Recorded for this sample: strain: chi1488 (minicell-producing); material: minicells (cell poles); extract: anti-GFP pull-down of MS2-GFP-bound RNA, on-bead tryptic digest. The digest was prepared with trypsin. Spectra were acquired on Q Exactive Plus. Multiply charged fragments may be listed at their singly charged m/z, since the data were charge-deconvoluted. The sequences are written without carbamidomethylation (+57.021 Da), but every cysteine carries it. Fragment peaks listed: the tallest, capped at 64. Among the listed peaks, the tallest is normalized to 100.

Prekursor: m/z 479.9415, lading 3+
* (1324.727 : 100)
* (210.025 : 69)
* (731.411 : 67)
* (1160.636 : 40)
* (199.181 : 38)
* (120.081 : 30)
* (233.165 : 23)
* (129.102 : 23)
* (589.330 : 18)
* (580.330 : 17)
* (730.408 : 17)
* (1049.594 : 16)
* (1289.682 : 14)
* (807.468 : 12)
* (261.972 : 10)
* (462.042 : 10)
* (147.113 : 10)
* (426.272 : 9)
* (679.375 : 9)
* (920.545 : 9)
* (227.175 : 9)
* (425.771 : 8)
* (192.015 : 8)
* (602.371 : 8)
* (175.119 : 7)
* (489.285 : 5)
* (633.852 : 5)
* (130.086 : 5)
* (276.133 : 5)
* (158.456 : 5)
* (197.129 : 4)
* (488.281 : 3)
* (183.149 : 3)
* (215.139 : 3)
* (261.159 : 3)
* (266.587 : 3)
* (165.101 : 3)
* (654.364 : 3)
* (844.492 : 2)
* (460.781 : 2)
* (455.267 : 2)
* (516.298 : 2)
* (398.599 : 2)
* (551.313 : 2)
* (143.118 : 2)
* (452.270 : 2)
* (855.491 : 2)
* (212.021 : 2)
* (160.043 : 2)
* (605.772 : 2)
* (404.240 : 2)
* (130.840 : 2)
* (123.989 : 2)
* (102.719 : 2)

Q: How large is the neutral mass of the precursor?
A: First m/z − 1.00728, then × 3: 1436.803 Da.

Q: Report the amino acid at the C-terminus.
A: K, lysine.

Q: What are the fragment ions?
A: 147.113 = y1+, 551.313 = y5+, 679.375 = y6+, 807.468 = y7+, 404.240 = y7++, 920.545 = y8+, 460.781 = y8++, 1049.594 = y9+, 589.330 = y10++, 1324.727 = y11+, 261.159 = b2+, 129.102 = y1-H2O+, 130.086 = y1-NH3+, 452.270 = y8-NH3++, 516.298 = y9-H2O++, 1160.636 = y10-NH3+, 580.330 = y10-H2O++, 233.165 = a2+, 276.133 = int FQ, 120.081 = immonium F

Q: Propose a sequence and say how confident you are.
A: IFQELKQTFGVK
Estimated confidence: 99%